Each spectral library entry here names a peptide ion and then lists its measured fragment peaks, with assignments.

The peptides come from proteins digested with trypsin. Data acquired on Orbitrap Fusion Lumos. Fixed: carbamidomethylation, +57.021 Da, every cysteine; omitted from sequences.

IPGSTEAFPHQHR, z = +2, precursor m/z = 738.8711
127.087;17 [int. PG-28]
155.081;52 [int. PG]
175.118;127 [y1]
183.149;77 [a2]
211.144;44 [b2]
214.117;18
224.102;31 [int. PGS-18]
235.119;19 [int. PH]
242.113;99 [int. PGS]
268.165;23 [b3]
302.133;19 [int. TEA]
307.138;22
308.106;22
312.177;112 [y2]
325.150;79
337.679;27
343.163;34 [int. PGST]
355.198;23 [b4]
363.176;20 [int. PHQ]
407.177;40
418.174;20
428.180;15
436.177;49
438.236;22 [b5-18]
440.233;79 [y3]
444.209;29
454.192;32
472.201;95 [int. PGSTE]
507.223;28
515.245;16
525.230;28
543.240;98 [int. PGSTEA]
564.309;16
577.296;64 [y4]
587.283;15
614.316;16
625.332;15
628.335;23
654.288;27
656.329;33 [b7]
657.321;84 [y5-17]
662.310;49
672.302;42
674.346;952 [y5]
682.694;19
690.308;110
721.341;17
803.394;38 [b8]
821.415;337 [y6]
892.452;363 [y7]
924.431;21
1004.500;18
1021.492;210 [y8]
1052.473;23
1122.537;159
1122.545;47 [y9]
1189.527;26
1209.572;145 [y10]
1249.553;17
1266.593;490 [y11]
1327.623;80
1345.636;174 [y12-18]
1363.646;999 [y12]
1458.724;73
Certainty: 99%

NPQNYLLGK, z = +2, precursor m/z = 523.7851
101.071;63 [immonium Q]
125.071;53
129.102;299 [y1-18]
130.086;126 [y1-17]
136.076;99 [immonium Y]
147.113;231 [y1]
184.108;105 [a2]
186.123;190 [y2-18]
187.107;54 [y2-17]
195.076;160 [b2-17]
198.123;55 [int. PQ-28]
204.134;999 [y2]
212.102;54 [b2]
226.118;156 [int. PQ]
236.102;110
264.097;144
278.113;116 [int. NY]
281.124;133
305.124;49
306.108;330
317.218;613 [y3]
322.150;59 [b3-18]
323.134;116 [b3-17]
340.161;186 [b3]
378.137;48
389.145;131
391.198;185 [int. NYL]
406.165;56
420.150;60
430.302;278 [y4]
437.176;72 [b4-17]
474.232;85
496.183;74
502.229;102
503.225;132 [int. PQNY]
513.207;49
519.253;63 [int. QNYL]
541.203;122
583.212;104
588.312;45
593.365;226 [y5]
599.272;45
600.239;93 [b5-17]
609.266;52
616.309;86 [int. PQNYL]
617.264;71 [b5]
637.258;43
673.352;93
690.379;65 [y6-17]
696.296;107
707.407;676 [y6]
713.325;57 [b6-17]
717.390;59
809.381;44
817.454;159
818.441;316 [y7-17]
835.466;300 [y7]
845.450;97
915.494;238 [y8-17]
932.518;983 [y8]
953.473;94
995.481;202
1012.508;580
1028.546;69
Certainty: 99%